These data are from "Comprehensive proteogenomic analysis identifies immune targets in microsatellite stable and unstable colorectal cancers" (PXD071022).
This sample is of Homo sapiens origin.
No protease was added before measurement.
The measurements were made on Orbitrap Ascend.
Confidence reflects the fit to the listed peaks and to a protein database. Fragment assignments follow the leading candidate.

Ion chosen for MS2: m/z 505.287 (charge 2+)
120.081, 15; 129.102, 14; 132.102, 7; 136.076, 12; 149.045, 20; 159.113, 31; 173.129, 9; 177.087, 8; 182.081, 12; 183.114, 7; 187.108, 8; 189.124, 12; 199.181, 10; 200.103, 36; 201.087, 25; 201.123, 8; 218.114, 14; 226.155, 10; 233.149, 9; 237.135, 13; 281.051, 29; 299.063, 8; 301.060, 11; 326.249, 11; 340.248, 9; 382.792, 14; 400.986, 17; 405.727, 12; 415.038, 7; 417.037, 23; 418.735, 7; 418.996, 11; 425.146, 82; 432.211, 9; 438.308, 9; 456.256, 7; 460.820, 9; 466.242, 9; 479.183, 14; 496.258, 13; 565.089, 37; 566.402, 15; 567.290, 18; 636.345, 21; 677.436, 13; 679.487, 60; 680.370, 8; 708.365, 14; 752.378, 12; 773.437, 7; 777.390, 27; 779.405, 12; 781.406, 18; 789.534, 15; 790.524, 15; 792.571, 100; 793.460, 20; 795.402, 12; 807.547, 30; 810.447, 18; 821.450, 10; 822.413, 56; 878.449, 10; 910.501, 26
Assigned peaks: y1 +I = 132.102, y2 +G = 189.124, y7 = 773.437, y8 +H = 910.501, b2 +VH = 237.135, b6 = 708.365, b7 +I = 821.450, a6 = 680.370, a7 = 793.460
Best match: VHEKDVIGI (90%)
Share of listed intensity explained: 10%
Bonds covered: 5 of 8
Protein: WD40 repeat-containing protein SMU1 (SMU1, Q2TAY7)
Residues: 482-490
Order not shown by the fragments: E3-V6